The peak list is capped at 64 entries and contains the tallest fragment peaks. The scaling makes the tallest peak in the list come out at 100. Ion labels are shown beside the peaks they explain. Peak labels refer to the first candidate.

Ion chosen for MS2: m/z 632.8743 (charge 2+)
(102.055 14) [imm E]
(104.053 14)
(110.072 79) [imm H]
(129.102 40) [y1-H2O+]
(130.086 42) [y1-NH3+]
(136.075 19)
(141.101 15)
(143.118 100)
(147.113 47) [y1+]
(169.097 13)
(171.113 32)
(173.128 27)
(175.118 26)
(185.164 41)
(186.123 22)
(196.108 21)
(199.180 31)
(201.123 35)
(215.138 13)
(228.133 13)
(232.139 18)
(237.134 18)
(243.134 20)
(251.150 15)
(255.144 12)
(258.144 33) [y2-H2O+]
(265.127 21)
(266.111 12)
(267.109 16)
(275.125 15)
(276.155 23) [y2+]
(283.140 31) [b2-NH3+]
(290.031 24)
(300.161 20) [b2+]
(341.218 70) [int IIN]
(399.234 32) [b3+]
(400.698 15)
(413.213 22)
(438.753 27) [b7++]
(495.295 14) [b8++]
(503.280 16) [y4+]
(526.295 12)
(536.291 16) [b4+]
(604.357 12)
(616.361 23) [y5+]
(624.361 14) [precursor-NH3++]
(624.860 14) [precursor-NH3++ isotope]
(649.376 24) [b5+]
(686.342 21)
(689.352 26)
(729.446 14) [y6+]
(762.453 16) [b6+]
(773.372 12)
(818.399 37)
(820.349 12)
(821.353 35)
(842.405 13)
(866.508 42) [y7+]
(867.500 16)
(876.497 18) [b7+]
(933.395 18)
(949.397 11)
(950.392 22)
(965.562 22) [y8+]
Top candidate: NK[Carbamidomethyl]VHIINLEK - medium, 65% / [Carbamidomethyl]-NKVHIINLEK - very low, 10%
Positional isomers that this scan does not fully resolve.

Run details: Proteolysis was carried out with trypsin. Which instrument and fragmentation? Q Exactive HF and HCD.